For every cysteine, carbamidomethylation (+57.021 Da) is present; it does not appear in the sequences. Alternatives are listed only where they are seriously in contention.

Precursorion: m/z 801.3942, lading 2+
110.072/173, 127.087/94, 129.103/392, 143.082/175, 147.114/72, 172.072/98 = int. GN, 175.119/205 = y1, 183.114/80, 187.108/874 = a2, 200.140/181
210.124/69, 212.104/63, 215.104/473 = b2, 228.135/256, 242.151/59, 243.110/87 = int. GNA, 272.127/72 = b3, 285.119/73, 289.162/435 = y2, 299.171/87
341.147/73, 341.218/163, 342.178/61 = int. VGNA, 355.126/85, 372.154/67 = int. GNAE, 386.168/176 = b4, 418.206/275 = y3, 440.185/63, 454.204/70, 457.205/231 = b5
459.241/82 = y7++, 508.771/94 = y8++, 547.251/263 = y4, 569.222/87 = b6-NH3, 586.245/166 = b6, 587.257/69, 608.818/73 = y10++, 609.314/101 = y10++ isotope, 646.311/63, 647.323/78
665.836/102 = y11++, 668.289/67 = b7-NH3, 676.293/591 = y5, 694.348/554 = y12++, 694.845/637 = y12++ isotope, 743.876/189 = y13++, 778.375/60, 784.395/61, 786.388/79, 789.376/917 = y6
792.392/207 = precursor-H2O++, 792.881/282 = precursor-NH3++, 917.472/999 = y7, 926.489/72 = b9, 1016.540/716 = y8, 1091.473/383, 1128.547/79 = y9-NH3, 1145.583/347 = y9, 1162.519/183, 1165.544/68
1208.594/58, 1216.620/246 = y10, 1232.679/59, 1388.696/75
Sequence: DVGNAEVKLEEENR (confident)
Elemental formula: C65H108N20O27
Error: +2.9 ppm
Explained intensity: 74%
Bond coverage: 13 of 13
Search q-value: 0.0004
Protein match: B-cell receptor-associated protein 31 (BCAP31, P51572)
Position in protein: 169-182
Neutral mass: 1600.774 Da

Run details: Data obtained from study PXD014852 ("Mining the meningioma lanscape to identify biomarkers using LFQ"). The biological material was derived from Homo sapiens. Recorded for this sample: material: brain tumor tissue; clinical group: meningioma. Cleavage enzyme: trypsin. Recorded with HCD fragmentation (instrument: Q Exactive).